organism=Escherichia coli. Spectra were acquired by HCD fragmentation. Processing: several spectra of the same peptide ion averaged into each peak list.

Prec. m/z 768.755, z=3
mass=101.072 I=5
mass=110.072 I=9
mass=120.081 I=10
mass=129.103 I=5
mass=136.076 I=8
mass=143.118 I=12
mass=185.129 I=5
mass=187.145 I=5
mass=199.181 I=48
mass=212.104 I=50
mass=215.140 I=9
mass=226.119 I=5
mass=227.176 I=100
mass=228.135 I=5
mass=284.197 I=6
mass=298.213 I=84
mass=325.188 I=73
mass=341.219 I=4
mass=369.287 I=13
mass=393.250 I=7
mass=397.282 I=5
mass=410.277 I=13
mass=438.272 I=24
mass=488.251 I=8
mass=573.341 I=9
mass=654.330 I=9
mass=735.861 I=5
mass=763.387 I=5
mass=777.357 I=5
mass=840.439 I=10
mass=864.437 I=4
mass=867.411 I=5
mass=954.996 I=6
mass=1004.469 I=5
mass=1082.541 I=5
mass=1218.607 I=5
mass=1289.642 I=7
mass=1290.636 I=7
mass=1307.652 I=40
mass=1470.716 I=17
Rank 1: LLAVPNLIYPQFATHNAHTLA
Chance of being right: 90%
PTMs: none
Elemental formula: C108H166N28O28
Calculated monoisotopic mass: 2303.2426 Da
Intensity explained: 88%
Backbone bonds with an ion: 8 of 20
Protein: Bifunctional protein PutA (putA, P09546)
Protein positions: 473-493
Order taken from the database: P5-I8, P10-Q11, F12-A13, H15-A21
Assignments:
b2+	227.18
b3+	298.21
internal PNL	325.19
internal PN	212.10
a2+	199.18
y12+	1307.65
internal PNLI	438.27
y13+	1470.72
a4+	369.29
F immonium	120.08
y15-NH3++	840.44
y12++	654.33
H immonium	110.07
internal TL	215.14
Y immonium	136.08
y12-NH3+	1290.64
y12-H2O+	1289.64
internal LAV	284.20
y2-H2O+	185.13
internal PQ	226.12
Q immonium	101.07
y13++	735.86
internal NL	228.14
y10+	1082.54
y7+	763.39
internal TL-CO	187.15
b4+	397.28
y8+	864.44
internal NLI	341.22